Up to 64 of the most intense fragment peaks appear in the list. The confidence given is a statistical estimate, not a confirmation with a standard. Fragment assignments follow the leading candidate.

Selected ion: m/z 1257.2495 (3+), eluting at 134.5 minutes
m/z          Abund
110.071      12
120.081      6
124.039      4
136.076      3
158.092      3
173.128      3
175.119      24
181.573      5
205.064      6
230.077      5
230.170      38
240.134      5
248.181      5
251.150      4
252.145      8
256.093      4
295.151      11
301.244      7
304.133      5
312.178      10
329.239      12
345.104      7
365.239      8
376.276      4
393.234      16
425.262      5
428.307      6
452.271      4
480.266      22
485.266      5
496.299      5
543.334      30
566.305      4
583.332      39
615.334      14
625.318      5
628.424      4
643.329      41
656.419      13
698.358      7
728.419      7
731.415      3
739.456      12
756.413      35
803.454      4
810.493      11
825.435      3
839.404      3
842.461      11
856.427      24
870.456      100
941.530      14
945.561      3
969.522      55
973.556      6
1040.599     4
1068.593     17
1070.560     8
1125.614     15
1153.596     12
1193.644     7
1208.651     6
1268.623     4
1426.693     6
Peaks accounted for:
y1 +R	175.119
y2 +H	312.178
y3 +L	425.262
y4 +A	496.299
y5 +S	583.332
y6 +D	698.358
y8 +GT	856.427
y10 +TI	1070.560
b1 +[TMT6plex]-Y	393.234
b2 +S	480.266
b3 +Y	643.329
b4 +L	756.413
b5 +N	870.456
b6 +V	969.522
b7 +V	1068.593
b8 +G	1125.614
y1-NH3	158.092
y2-NH3	295.151
y5-NH3	566.305
y8-NH3	839.404
y11-CH4SO	1153.596
y12-CH4SO	1268.623
y14-CH4SO	1426.693
b3-H2O	625.318
b9-CH4SO	1208.651
a1	365.239
a2	452.271
a3	615.334
a4	728.419
a5	842.461
a6	941.530
a7	1040.599
int. GM[Oxidation]	205.064
int. DN	230.077
int. LH	251.150
int. VGM[Oxidation]	304.133
int. DND	345.104
imm(H)	110.071
imm(F)	120.081
imm(Y)	136.076
tag ion	230.170
Sequences that fit: {"[TMT6plex]-YSYLNVVGM[Oxidation]VGSIDNDFC[Carbamidomethyl]GTDM[Oxidation]TIGTDSALHR": "fairly high", "[TMT6plex]-YSYLNVVGM[Oxidation]VGSIDNDFC[Carbamidomethyl]GTDM[Oxidation]ITGTDSALHR": "very low"}
The order of two neighbouring residues is in doubt.
Mods: a TMT 6/10/11-plex tag on the N-terminus, oxidation on M9, carbamidomethylation on C18 and oxidation on M22 | Backbone bonds with an ion: 16 of 31 | Protein: ATP-dependent 6-phosphofructokinase, platelet type (Pfkp, Q9WUA3) | Protein's organism: Mus musculus | Stretches of unproven order: M9-M22, T23-I24, G25-T26

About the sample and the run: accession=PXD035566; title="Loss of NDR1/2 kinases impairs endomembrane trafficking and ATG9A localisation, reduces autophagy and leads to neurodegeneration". Source organism: Mus musculus. The sample: strain: C57BL/6J background; material: hippocampus; time: postnatal day 20; extract: total proteome (phospho-enrichment flow-through), high-pH reversed-phase fraction; tmt mix: 5 control and 5 Ndr1/2 double knockout hippocampi; fraction: high-pH fraction 4. Digestion: trypsin. MS instrument: Orbitrap Eclipse | fragmentation: HCD.